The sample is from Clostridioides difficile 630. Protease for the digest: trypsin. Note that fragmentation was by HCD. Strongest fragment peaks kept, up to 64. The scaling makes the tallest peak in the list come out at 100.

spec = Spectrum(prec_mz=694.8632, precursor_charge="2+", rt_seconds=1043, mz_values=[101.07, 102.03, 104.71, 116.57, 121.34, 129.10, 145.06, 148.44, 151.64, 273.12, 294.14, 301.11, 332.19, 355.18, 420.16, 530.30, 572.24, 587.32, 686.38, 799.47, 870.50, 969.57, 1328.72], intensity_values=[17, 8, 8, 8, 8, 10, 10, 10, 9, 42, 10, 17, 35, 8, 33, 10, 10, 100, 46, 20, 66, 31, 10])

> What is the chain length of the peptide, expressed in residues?
A total of 15 residues.

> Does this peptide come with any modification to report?
Yes, record oxidation on M4.

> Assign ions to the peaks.
332.19 is y4 | 587.32 is y7 | 686.38 is y8 | 799.47 is y9 | 870.50 is y10 | 969.57 is y11 | 145.06 is b2 | 273.12 is b3 | 420.16 is b4 | 129.10 is y1-H2O | 101.07 is Imm-Q

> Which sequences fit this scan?
SGQM[Oxidation]VAIVGPTGAGK, 99%